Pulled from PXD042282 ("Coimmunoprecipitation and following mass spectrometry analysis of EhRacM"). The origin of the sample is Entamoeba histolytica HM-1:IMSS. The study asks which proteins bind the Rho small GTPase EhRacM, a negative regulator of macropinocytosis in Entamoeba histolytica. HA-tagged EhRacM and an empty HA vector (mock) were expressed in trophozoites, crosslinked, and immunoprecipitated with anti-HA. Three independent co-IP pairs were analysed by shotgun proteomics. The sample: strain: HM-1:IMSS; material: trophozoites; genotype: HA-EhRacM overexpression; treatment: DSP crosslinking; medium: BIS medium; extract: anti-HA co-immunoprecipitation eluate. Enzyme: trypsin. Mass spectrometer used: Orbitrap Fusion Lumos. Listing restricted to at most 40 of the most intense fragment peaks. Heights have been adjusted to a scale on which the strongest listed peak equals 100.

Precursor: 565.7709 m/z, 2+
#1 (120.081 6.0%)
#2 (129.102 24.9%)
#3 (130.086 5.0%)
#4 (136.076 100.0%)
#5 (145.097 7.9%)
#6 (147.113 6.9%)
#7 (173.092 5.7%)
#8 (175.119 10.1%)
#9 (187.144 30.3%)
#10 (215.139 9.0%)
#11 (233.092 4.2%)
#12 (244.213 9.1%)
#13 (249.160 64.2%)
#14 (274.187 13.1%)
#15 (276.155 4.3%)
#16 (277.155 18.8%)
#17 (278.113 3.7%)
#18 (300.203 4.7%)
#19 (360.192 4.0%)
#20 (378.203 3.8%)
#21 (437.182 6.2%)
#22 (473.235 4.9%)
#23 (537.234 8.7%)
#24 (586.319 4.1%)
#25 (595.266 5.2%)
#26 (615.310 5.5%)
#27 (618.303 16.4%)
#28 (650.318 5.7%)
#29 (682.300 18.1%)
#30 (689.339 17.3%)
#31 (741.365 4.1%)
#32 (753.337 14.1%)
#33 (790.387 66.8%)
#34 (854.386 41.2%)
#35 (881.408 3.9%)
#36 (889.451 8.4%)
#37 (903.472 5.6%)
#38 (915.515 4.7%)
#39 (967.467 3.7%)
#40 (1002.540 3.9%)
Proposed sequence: YLTASC(cam)IM(ox)R, 0.99
Calculated monoisotopic mass: 1129.5260 Da
Precursor mass error: +1.1 ppm
Matched intensity: 76%
Bond coverage: 6 of 8
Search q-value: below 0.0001
Protein's organism: Entamoeba histolytica
Neutral mass: 1129.527 Da
Order not fixed by the main ion series: C6-M8
Assigned peaks:
- y1, 175.119
- y4, 595.266
- y5, 682.300
- y6, 753.337
- y7, 854.386
- y8, 967.467
- b2, 277.155
- b3, 378.203
- y5-CH4SO, 618.303
- y6-CH4SO, 689.339
- y7-CH4SO, 790.387
- y8-CH4SO, 903.472
- b3-H2O, 360.192
- a2, 249.160
- int TA-CO, 145.097
- int TA, 173.092
- int LT-CO, 187.144
- int LT, 215.139
- imm. Y, 136.076